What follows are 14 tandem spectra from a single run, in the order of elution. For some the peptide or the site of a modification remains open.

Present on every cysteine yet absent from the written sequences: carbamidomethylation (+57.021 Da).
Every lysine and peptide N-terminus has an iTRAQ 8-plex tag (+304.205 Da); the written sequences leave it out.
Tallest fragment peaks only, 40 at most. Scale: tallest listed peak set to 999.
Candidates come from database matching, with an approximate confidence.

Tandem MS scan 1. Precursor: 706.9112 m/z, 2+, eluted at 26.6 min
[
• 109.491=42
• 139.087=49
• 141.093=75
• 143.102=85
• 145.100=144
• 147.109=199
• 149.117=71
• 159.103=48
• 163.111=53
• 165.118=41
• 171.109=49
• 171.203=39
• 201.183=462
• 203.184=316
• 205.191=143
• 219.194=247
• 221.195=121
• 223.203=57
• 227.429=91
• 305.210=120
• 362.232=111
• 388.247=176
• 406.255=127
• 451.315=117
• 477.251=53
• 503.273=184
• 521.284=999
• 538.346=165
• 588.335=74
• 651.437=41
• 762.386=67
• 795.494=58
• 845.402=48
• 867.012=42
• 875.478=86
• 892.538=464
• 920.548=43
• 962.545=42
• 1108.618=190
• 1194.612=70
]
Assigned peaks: 451.315 -> y1 +K | 538.346 -> y2 +S | 651.437 -> y3 +L | 795.494 -> y5 +SG | 892.538 -> y6 +P | 406.255 -> b1 +T | 521.284 -> b2 +D | 762.386 -> b5 +PSG | 875.478 -> b6 +L | 503.273 -> b2-H2O | 305.210 -> intact tag
Candidate peptides:
- TDPSGLSK [99%]
Modifications: only the fixed ones
Molecular formula: C47[13C]14H105N15[15N]2O20
Neutral mass: 1411.808 Da

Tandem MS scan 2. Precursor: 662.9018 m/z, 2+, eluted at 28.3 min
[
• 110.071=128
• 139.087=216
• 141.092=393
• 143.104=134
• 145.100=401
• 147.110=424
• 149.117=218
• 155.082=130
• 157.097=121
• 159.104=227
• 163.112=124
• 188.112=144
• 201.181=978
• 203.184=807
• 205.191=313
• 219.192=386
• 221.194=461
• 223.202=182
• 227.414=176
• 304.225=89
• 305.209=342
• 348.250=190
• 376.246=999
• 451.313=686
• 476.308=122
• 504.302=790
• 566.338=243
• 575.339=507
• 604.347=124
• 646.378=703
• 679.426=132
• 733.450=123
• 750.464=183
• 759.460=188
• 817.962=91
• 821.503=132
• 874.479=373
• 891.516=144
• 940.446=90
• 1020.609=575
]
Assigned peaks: 451.313 -> y1 +K | 566.338 -> y2 +D | 679.426 -> y3 +L | 750.464 -> y4 +A | 821.503 -> y5 +A | 376.246 -> b1 +A | 504.302 -> b2 +Q | 575.339 -> b3 +A | 646.378 -> b4 +A | 759.460 -> b5 +L | 874.479 -> b6 +D | 348.250 -> a1 | 476.308 -> a2 | 305.209 -> intact tag
Candidate peptides:
- AQAALDK [99%]
Modifications: only the fixed ones
Molecular formula: C44[13C]14H101N15[15N]2O17
Neutral mass: 1323.789 Da

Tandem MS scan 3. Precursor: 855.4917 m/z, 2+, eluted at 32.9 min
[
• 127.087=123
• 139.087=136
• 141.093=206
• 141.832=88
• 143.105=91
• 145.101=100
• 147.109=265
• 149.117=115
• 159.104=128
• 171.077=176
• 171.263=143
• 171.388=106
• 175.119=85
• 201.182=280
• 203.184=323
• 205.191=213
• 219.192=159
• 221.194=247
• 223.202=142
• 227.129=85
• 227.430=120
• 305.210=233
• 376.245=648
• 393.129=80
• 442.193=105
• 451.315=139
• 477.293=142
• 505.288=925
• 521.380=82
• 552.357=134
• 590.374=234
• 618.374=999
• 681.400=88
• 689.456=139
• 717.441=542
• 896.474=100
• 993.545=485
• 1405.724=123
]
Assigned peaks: 451.315 -> y1 +K | 552.357 -> y2 +T | 681.400 -> y3 +E | 993.545 -> y6 +PSQ | 376.245 -> b1 +A | 505.288 -> b2 +E | 618.374 -> b3 +L | 717.441 -> b4 +V | 477.293 -> a2 | 590.374 -> a3 | 442.193 -> int. PSQE | 305.210 -> intact tag
Candidate peptides:
- AELVPSQETK [99%]
Modifications: only the fixed ones
Molecular formula: C61[13C]14H128N18[15N]2O24
Protein's organism: Capra hircus
Neutral mass: 1708.969 Da

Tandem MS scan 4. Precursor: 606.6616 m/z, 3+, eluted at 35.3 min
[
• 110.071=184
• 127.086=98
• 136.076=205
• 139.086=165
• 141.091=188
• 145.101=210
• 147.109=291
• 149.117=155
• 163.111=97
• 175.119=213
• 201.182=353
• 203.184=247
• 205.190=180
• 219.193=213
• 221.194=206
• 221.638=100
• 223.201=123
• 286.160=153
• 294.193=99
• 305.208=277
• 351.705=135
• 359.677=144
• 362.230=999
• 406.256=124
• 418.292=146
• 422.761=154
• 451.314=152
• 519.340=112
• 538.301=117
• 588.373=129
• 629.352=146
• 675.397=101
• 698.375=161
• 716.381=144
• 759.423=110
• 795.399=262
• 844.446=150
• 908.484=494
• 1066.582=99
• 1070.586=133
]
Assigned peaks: 451.314 -> y1 +K | 221.638 -> b1++ +H | 286.160 -> b2++ +E | 359.677 -> b3++ +M(ox) | 110.071 -> imm H | 136.076 -> imm Y
Candidate peptides:
- HEM(ox)LPEFYK [60%]
- HEM(ox)LREELRQR at M+1 [30%]
The evidence is split between these peptides.
Neutral mass: 1816.963 Da

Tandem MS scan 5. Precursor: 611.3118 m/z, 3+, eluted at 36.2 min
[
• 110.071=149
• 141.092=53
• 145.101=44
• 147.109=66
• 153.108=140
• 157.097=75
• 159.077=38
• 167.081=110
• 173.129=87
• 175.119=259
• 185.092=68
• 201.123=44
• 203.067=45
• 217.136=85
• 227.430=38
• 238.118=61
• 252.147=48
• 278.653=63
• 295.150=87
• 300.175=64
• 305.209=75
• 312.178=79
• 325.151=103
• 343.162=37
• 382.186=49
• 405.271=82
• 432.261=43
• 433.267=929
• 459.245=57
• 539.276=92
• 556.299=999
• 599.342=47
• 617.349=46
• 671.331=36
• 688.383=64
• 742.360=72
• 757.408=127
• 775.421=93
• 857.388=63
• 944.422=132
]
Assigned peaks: 175.119 -> y1 +R | 312.178 -> y2 +H | 459.245 -> y3 +F | 556.299 -> y4 +P | 278.653 -> y4++ | 671.331 -> y5 +D | 742.360 -> y6 +A | 857.388 -> y7 +D | 944.422 -> y8 +S | 433.267 -> b1 +Q | 617.349 -> b3 +PS | 688.383 -> b4 +A | 775.421 -> b5 +S | 295.150 -> y2-NH3 | 539.276 -> y4-NH3 | 599.342 -> b3-H2O | 757.408 -> b5-H2O | 405.271 -> a1 | 157.097 -> int. PS-CO | 159.077 -> int. SA | 167.081 -> int. PS-H2O | 173.129 -> int. SL-CO | 185.092 -> int. PS | 201.123 -> int. SL | 203.067 -> int. SD | 343.162 -> int. PSAS | 382.186 -> int. PFH | 110.071 -> imm H
Candidate peptides:
- QPSASLSDADPFHR [99%]
Modifications: only the fixed ones
Molecular formula: C72[13C]7H122N23[15N]O26
Neutral mass: 1830.914 Da

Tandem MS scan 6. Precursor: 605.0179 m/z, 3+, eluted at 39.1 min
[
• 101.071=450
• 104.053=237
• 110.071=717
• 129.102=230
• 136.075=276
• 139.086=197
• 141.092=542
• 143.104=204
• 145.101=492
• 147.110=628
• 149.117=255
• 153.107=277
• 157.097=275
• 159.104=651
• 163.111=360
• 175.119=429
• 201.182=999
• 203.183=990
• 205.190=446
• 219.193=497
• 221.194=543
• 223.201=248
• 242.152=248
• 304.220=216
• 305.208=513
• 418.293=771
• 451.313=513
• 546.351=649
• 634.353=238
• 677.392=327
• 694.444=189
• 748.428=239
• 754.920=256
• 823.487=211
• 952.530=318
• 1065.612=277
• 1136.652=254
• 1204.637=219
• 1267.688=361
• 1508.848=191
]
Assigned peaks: 175.119 -> y1 +R | 694.444 -> y3 +SK | 823.487 -> y4 +E | 952.530 -> y5 +E | 1065.612 -> y6 +I | 1136.652 -> y7 +A | 1267.688 -> y8 +M | 634.353 -> y8++ | 418.293 -> b1 +L | 546.351 -> b2 +Q | 677.392 -> b3 +M | 748.428 -> b4 +A | 101.071 -> imm Q | 104.053 -> imm M | 305.208 -> intact tag
Candidate peptides:
- LQMAIEESKR [99%]
Modifications: only the fixed ones
Molecular formula: C64[13C]14H137N21[15N]2O23S
Neutral mass: 1812.032 Da

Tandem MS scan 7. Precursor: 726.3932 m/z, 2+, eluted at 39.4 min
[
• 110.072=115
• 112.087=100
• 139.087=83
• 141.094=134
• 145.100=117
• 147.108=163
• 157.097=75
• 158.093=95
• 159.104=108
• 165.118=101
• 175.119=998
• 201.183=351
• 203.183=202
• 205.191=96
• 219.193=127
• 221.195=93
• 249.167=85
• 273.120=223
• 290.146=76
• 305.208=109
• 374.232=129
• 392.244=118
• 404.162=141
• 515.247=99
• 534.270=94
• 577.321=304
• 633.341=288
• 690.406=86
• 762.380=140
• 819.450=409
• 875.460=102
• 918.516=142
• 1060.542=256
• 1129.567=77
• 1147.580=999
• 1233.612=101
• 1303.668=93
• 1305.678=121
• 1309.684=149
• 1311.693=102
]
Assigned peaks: 175.119 -> y1 +R | 290.146 -> y2 +D | 534.270 -> y4 +IM | 633.341 -> y5 +V | 762.380 -> y6 +E | 875.460 -> y7 +I | 1060.542 -> y9 +GQ | 392.244 -> b1 +S | 577.321 -> b3 +GQ | 690.406 -> b4 +I | 819.450 -> b5 +E | 918.516 -> b6 +V | 158.093 -> y1-NH3 | 273.120 -> y2-NH3 | 404.162 -> y3-NH3 | 112.087 -> imm R-NH3
Candidate peptides:
- SGQIEVIMDR [99%]
Modifications: only the fixed ones
Molecular formula: C54[13C]7H106N17[15N]O20S
Neutral mass: 1450.772 Da

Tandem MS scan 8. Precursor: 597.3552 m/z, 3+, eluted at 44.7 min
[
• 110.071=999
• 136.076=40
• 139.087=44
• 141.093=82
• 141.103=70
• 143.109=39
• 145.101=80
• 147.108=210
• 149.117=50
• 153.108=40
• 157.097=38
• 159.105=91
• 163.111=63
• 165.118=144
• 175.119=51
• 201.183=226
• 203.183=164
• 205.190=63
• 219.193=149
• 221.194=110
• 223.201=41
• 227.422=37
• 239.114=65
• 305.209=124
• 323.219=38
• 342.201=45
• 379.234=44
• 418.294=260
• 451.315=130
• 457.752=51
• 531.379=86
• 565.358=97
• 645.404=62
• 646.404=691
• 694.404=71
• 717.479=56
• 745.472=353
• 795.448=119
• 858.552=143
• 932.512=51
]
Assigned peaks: 451.315 -> y1 +K | 565.358 -> y2 +N | 694.404 -> y3 +E | 795.448 -> y4 +T | 932.512 -> y5 +H | 418.294 -> b1 +L | 531.379 -> b2 +L | 646.404 -> b3 +D | 745.472 -> b4 +V | 858.552 -> b5 +I | 457.752 -> y5-H2O++ | 717.479 -> a4 | 239.114 -> int. HT | 110.071 -> imm H | 305.209 -> intact tag
Candidate peptides:
- LLDVIHTENK [99%]
Modifications: only the fixed ones
Molecular formula: C66[13C]14H136N20[15N]2O23
Neutral mass: 1789.044 Da

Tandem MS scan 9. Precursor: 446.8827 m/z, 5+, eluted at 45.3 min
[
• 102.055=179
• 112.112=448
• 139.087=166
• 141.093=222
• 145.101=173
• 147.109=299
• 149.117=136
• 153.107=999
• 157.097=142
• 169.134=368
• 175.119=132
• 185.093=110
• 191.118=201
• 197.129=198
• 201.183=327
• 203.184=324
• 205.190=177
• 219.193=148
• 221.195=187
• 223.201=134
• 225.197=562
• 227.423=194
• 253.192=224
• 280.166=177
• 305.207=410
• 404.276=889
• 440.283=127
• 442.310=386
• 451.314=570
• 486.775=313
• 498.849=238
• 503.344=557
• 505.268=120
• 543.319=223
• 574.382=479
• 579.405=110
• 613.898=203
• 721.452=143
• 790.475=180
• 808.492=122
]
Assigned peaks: 451.314 -> y1 +K | 442.310 -> y2++ +K | 498.849 -> y3++ +L | 613.898 -> y5++ +TE | 404.276 -> b1 +V | 503.344 -> b2 +V | 574.382 -> b3 +A | 721.452 -> b4 +F | 808.492 -> b5 +S | 790.475 -> b5-H2O | 102.055 -> imm E
Candidate peptides:
- VVAFSPVTELKK [99%]
Modifications: only the fixed ones
Molecular formula: C83[13C]21H176N23[15N]3O26
Neutral mass: 2229.377 Da

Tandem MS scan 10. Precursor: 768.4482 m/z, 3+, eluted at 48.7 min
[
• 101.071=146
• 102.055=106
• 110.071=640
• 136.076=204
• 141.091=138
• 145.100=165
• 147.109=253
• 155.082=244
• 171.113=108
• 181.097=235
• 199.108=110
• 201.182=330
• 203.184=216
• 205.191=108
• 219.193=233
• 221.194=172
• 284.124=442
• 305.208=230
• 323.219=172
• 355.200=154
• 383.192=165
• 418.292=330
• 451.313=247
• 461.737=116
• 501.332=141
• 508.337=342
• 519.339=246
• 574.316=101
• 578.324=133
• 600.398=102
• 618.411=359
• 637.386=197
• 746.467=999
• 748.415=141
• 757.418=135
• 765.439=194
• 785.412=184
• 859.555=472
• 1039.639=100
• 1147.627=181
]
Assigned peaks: 451.313 -> y1 +K | 508.337 -> y2 +G | 637.386 -> y3 +E | 765.439 -> y4 +Q | 1147.627 -> y8 | 574.316 -> y8++ | 418.292 -> b1 +L | 519.339 -> b2 +T | 618.411 -> b3 +V | 746.467 -> b4 +Q | 859.555 -> b5 +I | 748.415 -> y4-NH3 | 501.332 -> b2-H2O | 600.398 -> b3-H2O | 1039.639 -> b7-H2O | 155.082 -> int. PG | 171.113 -> int. PT-CO | 181.097 -> int. PT-H2O | 199.108 -> int. PT | 284.124 -> int. PGE | 355.200 -> int. TVPG | 383.192 -> int. VPGE | 101.071 -> imm Q | 102.055 -> imm E
Candidate peptides:
- LTVQIPTVPGEVQEGK [99%]
Modifications: only the fixed ones
Molecular formula: C89[13C]14H175N25[15N]2O31
Protein's organism: Capra hircus
Neutral mass: 2302.323 Da

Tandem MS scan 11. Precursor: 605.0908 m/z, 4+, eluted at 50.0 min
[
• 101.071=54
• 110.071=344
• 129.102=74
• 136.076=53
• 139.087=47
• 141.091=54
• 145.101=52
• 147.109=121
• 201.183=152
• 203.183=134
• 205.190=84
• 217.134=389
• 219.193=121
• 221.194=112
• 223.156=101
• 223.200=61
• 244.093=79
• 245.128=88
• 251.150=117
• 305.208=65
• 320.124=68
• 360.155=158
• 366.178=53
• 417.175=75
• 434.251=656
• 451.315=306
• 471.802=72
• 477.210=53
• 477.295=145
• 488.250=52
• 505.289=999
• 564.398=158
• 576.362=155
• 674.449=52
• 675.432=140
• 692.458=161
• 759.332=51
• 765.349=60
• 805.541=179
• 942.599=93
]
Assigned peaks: 451.315 -> y1 +K | 564.398 -> y2 +I | 692.458 -> y3 +Q | 805.541 -> y4 +I | 942.599 -> y5 +H | 471.802 -> y5++ | 434.251 -> b1 +E | 505.289 -> b2 +A | 674.449 -> y3-H2O | 675.432 -> y3-NH3 | 477.295 -> a2 | 576.362 -> a3 | 217.134 -> int. PF-CO | 223.156 -> int. LH-CO | 244.093 -> int. QD | 245.128 -> int. PF | 251.150 -> int. LH | 320.124 -> int. FDG | 360.155 -> int. PFD | 417.175 -> int. PFDG | 101.071 -> imm Q | 110.071 -> imm H | 305.208 -> intact tag
Candidate peptides:
- EAVPFDGVQDLHIQIK [90%]
Modifications: only the fixed ones
Molecular formula: C96[13C]14H177N27[15N]2O31
Neutral mass: 2416.334 Da

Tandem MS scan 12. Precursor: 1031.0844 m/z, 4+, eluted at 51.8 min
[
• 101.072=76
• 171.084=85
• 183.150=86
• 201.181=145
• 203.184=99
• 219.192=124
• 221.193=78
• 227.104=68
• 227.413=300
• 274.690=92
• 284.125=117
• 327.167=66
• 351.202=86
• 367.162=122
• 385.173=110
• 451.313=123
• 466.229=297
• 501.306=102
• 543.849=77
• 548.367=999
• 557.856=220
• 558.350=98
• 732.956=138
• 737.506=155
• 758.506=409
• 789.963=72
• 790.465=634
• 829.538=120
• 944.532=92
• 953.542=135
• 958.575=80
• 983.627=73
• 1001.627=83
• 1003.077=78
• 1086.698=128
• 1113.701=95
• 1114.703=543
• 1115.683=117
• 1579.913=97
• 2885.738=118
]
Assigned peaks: 451.313 -> y1 +K | 548.367 -> y2 +P | 274.690 -> y2++ | 758.506 -> y4 +PL | 829.538 -> y5 +A | 958.575 -> y6 +E | 737.506 -> b1 +K | 1001.627 -> b3 +YT | 501.306 -> b3++ | 1114.703 -> b4 +L | 557.856 -> b4++ | 732.956 -> b8++ | 1579.913 -> b9 +D | 790.465 -> b9++ | 953.542 -> b12++ +PTQ | 1003.077 -> b13++ +V | 983.627 -> b3-H2O | 944.532 -> b12-H2O++ | 284.125 -> int. PEG | 351.202 -> int. PPGV | 385.173 -> int. PEGT | 466.229 -> int. PPGVD | 101.072 -> imm Q
Candidate peptides:
- KYTLPPGVDPTQVSSSLSPEGTLTVEAPLPK [90%]
Modifications: only the fixed ones
Molecular formula: C165[13C]21H306N43[15N]3O57
Neutral mass: 4120.308 Da

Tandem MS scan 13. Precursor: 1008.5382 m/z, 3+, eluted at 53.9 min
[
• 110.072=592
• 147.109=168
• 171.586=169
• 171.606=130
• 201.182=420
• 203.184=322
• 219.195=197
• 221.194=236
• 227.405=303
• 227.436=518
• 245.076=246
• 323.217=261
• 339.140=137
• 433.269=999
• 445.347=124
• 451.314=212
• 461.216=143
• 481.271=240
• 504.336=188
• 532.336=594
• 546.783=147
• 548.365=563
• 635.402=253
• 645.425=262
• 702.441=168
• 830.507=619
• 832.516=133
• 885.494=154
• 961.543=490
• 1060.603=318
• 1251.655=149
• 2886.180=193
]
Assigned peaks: 451.314 -> y1 +K | 548.365 -> y2 +P | 635.402 -> y3 +S | 885.494 -> y5 +SY | 433.269 -> b1 +Q | 532.336 -> b2 +V | 645.425 -> b3 +L | 702.441 -> b4 +G | 830.507 -> b5 +Q | 961.543 -> b6 +M | 1060.603 -> b7 +V | 504.336 -> a2 | 245.076 -> int. DE | 110.072 -> imm H
Candidate peptides:
- QVLGQMVIDEELLGDGHSYSPK [99%]
Modifications: only the fixed ones
Molecular formula: C119[13C]14H215N33[15N]2O42S
Protein's organism: Capra hircus
Neutral mass: 3022.593 Da

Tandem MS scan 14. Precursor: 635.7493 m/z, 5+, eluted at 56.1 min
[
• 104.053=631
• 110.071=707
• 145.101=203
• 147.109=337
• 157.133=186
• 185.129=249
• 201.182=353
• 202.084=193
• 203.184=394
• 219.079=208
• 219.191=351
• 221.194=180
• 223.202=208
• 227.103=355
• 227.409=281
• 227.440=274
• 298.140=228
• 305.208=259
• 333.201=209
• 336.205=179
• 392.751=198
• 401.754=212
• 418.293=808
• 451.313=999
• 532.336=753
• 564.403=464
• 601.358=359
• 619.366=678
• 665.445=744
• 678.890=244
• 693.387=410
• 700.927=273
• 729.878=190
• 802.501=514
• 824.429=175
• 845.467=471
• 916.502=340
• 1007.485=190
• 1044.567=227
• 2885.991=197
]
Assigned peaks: 451.313 -> y1 +K | 564.403 -> y2 +I | 665.445 -> y3 +T | 802.501 -> y4 +H | 401.754 -> y4++ | 700.927 -> y10++ | 418.293 -> b1 +L | 532.336 -> b2 +N | 619.366 -> b3 +S | 845.467 -> b5 +PE | 916.502 -> b6 +A | 1044.567 -> b7 +Q | 392.751 -> y4-H2O++ | 601.358 -> b3-H2O | 157.133 -> int. AL-CO | 185.129 -> int. AL | 219.079 -> int. SM | 227.103 -> int. PE | 298.140 -> int. PEA | 104.053 -> imm M | 110.071 -> imm H | 305.208 -> intact tag
Candidate peptides:
- LNSPEAQEGNLSMVALATELHTIK [90%]
Modifications: only the fixed ones
Molecular formula: C124[13C]14H232N36[15N]2O44S
Neutral mass: 3173.710 Da

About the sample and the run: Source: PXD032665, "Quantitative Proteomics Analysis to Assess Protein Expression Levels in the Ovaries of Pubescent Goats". Taxonomy: Capra hircus. Experimental condition: strain: Anhui white goat; material: ovary; itraq mix: prepubertal and pubertal ovaries. Digestion of the proteins employed trypsin. Recorded on Q Exactive HF.